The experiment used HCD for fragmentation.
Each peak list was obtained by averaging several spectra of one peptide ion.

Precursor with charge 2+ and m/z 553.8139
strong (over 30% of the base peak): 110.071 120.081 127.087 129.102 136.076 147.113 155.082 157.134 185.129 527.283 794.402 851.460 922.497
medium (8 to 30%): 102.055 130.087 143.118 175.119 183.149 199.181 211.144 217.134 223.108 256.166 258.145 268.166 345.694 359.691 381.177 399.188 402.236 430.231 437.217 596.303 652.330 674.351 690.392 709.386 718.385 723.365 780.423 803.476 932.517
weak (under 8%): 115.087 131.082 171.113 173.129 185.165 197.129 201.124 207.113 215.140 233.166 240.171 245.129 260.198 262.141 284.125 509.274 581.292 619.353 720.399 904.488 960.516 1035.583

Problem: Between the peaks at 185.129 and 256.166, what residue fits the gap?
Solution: Spacing 71.037 -> alanine (A), residue mass 71.037.

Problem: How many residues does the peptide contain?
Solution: Number of residues: 11.

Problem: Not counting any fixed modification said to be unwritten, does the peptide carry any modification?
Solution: Nope.

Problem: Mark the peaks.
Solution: 129.102: y1-H2O; 130.087: y1-NH3; 136.076: Imm-Y; 147.113: y1; 157.134: a2; 185.129: b2; 197.129: int TI-H2O; 215.140: int TI; 256.166: b3; 260.198: y2; 709.386: y6; 780.423: y7; 851.460: y8; 904.488: y9-H2O; 922.497: y9; 932.517: a10; 960.516: b10; 1035.583: y10

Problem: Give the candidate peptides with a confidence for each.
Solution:
1. ALAAAYQGTIK, probability 99%

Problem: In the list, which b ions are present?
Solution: b2, b3 and b10.